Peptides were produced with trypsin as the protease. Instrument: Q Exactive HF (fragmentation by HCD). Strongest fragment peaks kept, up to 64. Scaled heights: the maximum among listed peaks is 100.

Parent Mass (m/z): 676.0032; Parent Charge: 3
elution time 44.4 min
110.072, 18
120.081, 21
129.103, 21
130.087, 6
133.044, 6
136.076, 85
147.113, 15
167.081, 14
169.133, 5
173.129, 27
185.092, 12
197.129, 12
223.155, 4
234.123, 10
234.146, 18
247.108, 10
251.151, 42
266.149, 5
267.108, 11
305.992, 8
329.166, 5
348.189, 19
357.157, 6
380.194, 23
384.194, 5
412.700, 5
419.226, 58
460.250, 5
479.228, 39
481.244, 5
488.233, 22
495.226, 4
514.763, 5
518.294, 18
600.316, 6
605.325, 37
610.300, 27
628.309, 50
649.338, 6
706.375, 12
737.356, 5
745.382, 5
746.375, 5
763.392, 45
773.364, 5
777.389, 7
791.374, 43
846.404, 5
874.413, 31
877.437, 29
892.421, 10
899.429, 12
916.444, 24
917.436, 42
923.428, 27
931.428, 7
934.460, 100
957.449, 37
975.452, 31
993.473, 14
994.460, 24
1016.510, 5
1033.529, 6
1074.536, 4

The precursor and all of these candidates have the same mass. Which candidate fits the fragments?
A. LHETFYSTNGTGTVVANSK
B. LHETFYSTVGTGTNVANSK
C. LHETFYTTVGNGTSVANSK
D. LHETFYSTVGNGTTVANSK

C fits best. Looking at matched b and y ions, we get 10 for A, 10 for B, 18 for C and 10 for D.

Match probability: 0.99
Fragment assignments:
mz,ion
934.460,y(10)
136.076,immonium Y
419.226,y(4)
628.309,b(5)
763.392,y(8)
791.374,b(6)
917.436,y(10)-NH3
251.151,b(2)
605.325,y(6)
975.452,b(8)-H2O
874.413,b(7)-H2O
877.437,y(9)
610.300,b(5)-H2O
916.444,y(10)-H2O
380.194,b(3)
488.233,b(8)-H2O++
129.103,y(1)-H2O
120.081,immonium F
348.189,y(3)
234.146,y(2)
518.294,y(5)
110.072,immonium H
147.113,y(1)
993.473,b(8)
706.375,y(7)
267.108,internal-HE
892.421,b(7)
600.316,a(5)
130.087,y(1)-NH3
1033.529,y(11)
745.382,y(8)-H2O
1016.510,y(11)-NH3
746.375,y(8)-NH3
481.244,b(4)
773.364,b(6)-H2O
1074.536,b(9)-H2O
223.155,a(2)